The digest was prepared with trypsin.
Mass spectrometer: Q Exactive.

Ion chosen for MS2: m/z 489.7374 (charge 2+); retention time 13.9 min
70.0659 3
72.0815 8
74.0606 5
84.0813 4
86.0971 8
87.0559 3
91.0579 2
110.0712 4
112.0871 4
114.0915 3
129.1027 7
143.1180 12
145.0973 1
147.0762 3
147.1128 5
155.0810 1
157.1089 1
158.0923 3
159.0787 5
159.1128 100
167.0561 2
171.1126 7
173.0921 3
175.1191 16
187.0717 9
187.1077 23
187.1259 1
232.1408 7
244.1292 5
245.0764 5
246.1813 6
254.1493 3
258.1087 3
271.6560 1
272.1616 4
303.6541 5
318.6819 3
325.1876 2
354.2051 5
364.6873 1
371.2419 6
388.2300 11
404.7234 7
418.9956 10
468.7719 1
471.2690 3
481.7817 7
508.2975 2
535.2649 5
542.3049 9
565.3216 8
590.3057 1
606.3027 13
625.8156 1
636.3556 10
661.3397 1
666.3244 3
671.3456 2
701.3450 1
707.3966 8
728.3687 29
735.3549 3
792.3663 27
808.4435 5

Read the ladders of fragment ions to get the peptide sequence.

Precursor record: m/z 489.7374 | charge 2+ | neutral mass 977.460 Da.

y ions read from the C-terminal end; the starting point is water plus a proton (19.018):
y1 175.1191: +156.1013 = R
y2 232.1408: +57.0217 = G
y(n) 388.2300: +156.0892 = a gap (could be R, or G + V, in either order)
y(n) 535.2649: +147.0349 = M(+15.99)
y(n) 606.3027: +71.0378 = A
y(n) 792.3663: +186.0636 = a gap (could be W, or A + D, or E + G, in either order)
Going from the last y ion to the whole peptide (MH+): 186.10 = a gap (could be S + V, in either order)

b series, N-terminal end first, starting from the mass of a proton (1.007):
b2 187.1077: +186.1004 = a gap (could be S + V, in either order)
b3 244.1292: +57.0215 = G

The complement of y 606.3027 lies 129.04 from b 244.1292: E

Reading, N- to C-terminus: [186.1004 Da]GEAM(+15.99)[156.0892 Da]GR (unresolved stretches are given as masses).

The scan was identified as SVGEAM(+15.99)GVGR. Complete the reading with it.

The gap of 186.1004 is SV, calculated 186.100.
The gap of 156.0892 is GV, calculated 156.090.
Calculated mass 977.460 Da; observed 977.460 Da.

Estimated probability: 0.99
Annotation:
- immonium V, 72.0815
- immonium R-NH3, 112.0871
- y1-H2O, 157.1089
- y1-NH3, 158.0923
- a2, 159.1128
- y1, 175.1191
- int. GE, 187.0717
- b2, 187.1077
- y2, 232.1408
- b3, 244.1292
- int. GEA, 258.1087
- y6-CH4SO²⁺, 271.6560
- y6²⁺, 303.6541
- y4, 388.2300
- y5-CH4SO, 471.2690
- y5, 535.2649
- y6-CH4SO, 542.3049
- y6, 606.3027
- y7-CH4SO, 671.3456
- y8-CH4SO, 728.3687
- y8, 792.3663